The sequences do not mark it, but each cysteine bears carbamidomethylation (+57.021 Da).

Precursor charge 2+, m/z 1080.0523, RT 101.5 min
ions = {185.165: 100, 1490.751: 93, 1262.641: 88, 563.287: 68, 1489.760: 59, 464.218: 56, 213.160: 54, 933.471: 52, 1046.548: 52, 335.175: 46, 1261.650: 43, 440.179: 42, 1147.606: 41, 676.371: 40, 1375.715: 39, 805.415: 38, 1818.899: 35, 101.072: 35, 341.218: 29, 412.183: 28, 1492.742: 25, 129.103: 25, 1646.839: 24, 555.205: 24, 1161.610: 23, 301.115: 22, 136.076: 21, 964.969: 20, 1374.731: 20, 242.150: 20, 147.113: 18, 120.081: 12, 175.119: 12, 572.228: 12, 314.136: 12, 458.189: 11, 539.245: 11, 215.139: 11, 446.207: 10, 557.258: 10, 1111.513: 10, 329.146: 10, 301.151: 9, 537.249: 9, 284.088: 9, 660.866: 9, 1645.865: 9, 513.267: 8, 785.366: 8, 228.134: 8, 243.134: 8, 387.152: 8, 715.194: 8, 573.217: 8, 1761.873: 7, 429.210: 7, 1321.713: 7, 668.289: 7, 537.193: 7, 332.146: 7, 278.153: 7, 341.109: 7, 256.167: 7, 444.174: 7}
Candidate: VIQGDGVDIN[Deamidated]TLQEIVEGMK
Reliability: 98%
PTMs: deamidation on N10; Share of listed intensity explained: 66%; Protein: Nicotinamide phosphoribosyltransferase (NAMPT, P43490); Precursor neutral mass: 2158.090 Da
Fragment matches: Imm-Q 101.07 | y1-H2O 129.10 | y1 147.11 | a2 185.17 | b2 213.16 | internal TL 215.14 | internal IQ 242.15 | internal EI 243.13 | y2 278.15 | internal QGD 301.12 | internal GDGV 329.15 | y3 335.18 | b3 341.22 | internal DGVD 387.15 | y4-H2O 446.21 | y4 464.22 | b5 513.27 | y5 563.29 | y6 676.37 | y7 805.42 | y8 933.47 | y18-H2O(2+) 964.97 | y9 1046.55 | y10 1147.61 | y11 1262.64 | y12 1375.72 | y13 1490.75 | y15 1646.84 | y16 1761.87

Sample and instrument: Sample origin: Homo sapiens. Sample details: material: kidney tissue; method: LC-MS/MS, Q Exactive HF. Proteins were cut into peptides with trypsin. Fragmentation by HCD.